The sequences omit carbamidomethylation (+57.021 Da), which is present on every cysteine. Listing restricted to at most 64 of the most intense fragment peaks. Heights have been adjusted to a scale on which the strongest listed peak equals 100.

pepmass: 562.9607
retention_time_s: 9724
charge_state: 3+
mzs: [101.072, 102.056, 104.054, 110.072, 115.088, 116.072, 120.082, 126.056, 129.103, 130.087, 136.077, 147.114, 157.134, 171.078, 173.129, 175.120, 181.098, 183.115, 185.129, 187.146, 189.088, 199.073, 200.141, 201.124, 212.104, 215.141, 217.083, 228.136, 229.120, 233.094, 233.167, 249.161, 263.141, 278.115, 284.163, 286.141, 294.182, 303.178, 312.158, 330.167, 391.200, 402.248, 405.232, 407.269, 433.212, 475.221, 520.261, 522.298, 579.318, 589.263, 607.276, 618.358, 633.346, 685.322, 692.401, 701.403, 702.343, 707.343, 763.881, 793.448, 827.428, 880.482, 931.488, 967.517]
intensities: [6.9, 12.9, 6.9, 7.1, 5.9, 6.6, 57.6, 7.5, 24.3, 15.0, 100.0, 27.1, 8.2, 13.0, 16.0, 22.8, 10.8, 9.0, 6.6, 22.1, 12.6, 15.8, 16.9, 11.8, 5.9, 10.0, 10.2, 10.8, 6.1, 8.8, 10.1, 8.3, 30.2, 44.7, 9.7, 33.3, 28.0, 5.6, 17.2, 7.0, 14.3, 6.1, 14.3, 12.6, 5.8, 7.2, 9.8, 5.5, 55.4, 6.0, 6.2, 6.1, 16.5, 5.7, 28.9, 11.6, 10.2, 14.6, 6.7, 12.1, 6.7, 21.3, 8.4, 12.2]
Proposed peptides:
* ESIYNLSSTIGDLFK (prob. 0.99)
Error: +5.4 ppm
Intensity explained: 71%
Backbone bonds with an ion: 12 of 14
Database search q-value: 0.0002
From protein: Tom22p (TOM22, Q59LZ9)
Taxon: Candida albicans
Measured neutral mass: 1685.860 Da
Annotated peaks: y(1) = 147.114, y(2) = 294.182, y(3) = 407.269, y(4) = 522.298, y(5) = 579.318, y(6) = 692.401, y(7) = 793.448, y(8) = 880.482, y(9) = 967.517, b(2) = 217.083, b(3) = 330.167, b(5) = 607.276, y(1)-H2O = 129.103, y(1)-NH3 = 130.087, b(2)-H2O = 199.073, b(3)-H2O = 312.158, b(4)-H2O = 475.221, b(5)-H2O = 589.263, b(6)-H2O = 702.343, a(1) = 102.056, a(2) = 189.088, int(SI-CO) = 173.129, int(SI-H2O) = 183.115, int(TI-CO) = 187.146, int(NL-CO) = 200.141, int(SI) = 201.124, int(TI) = 215.141, int(NL) = 228.136, int(DL) = 229.120, int(YN) = 278.115, int(IGD) = 286.141, int(IYN) = 391.200, int(GDLF) = 433.212, Imm-F = 120.082, Imm-Y = 136.077

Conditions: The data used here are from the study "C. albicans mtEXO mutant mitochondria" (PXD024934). Taxonomy: Candida albicans. The study examines how loss of the main mitochondrial RNA-degrading complex (mtEXO) changes the mitochondrial proteome of Candida albicans. Proteins from mitochondria isolated from mutant and control strains were compared by LC-MS/MS. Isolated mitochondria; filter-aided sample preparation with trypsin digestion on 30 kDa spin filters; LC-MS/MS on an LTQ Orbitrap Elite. Sample details: material: isolated mitochondria; extract: FASP trypsin digest. Protease: trypsin. Measured on LTQ Orbitrap Elite (HCD).